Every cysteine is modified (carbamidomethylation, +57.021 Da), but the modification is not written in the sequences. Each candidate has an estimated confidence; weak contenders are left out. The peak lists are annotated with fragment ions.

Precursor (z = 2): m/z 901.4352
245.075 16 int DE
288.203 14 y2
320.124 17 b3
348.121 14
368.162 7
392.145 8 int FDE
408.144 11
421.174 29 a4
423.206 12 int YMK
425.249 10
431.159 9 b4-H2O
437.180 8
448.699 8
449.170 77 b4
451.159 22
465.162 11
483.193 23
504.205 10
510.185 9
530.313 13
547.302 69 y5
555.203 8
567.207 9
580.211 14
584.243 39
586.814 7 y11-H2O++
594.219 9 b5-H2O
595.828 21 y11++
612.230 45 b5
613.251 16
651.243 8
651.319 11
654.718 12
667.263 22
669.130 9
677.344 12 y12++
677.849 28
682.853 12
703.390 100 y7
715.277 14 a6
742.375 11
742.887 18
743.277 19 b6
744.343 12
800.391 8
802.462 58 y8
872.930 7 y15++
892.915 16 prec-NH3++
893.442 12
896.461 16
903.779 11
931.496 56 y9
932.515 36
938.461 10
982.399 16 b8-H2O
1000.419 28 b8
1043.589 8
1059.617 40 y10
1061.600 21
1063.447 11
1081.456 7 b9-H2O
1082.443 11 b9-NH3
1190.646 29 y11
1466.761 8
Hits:
* GFDEYMKEVGVGMALR, probability 99%
Share of listed intensity explained: 59%
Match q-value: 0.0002
Order not fixed by the main ion series: F2-D3, G10-V11, G12-A14, L15-R16

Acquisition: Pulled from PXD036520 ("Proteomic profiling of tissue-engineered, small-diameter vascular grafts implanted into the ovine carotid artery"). Organism of origin: Ovis aries. The protease used was trypsin. What were the spectra measured on? timsTOF Pro.